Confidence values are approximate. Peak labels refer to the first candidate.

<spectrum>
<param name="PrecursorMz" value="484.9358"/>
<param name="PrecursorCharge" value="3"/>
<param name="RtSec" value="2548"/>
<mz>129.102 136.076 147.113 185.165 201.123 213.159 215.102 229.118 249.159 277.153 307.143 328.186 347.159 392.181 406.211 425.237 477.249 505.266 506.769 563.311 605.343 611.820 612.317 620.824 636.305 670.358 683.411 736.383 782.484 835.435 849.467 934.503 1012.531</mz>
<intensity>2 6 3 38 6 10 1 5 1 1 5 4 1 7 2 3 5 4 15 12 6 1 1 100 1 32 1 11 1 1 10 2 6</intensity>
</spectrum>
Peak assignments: y(1) +K (147.113), y(2) +C(cam) (307.143), y(3) +V (406.211), y(4) +A (477.249), y(5) +K (605.343), y(6) +M (736.383), y(7) +L (849.467), y(7)++ (425.237), y(8) +Y (1012.531), y(8)++ (506.769), y(9)++ +L (563.311), y(10)++ +D (620.824), y(11)++ +V (670.358), b(2) +LV (213.159), b(3) +D (328.186), y(1)-H2O (129.102), y(10)-H2O++ (611.820), y(10)-NH3++ (612.317), a(2) (185.165), DL-CO internal (201.123), VD internal (215.102), DL internal (229.118), LY-CO internal (249.159), LY internal (277.153), DLY internal (392.181), DLYL internal (505.266), imm(Y) (136.076)
Assignment: LVDLYLMKAVC(cam)K - 99%
PTMs: carbamidomethylation on C11 | Calculated mass: 1451.7880 Da | Intensity explained: 97% | Bonds covered: 11 of 11

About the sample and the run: Recorded for this sample: run type: standard. Method used for fragmentation: HCD. These are synthetic peptides, not a digest.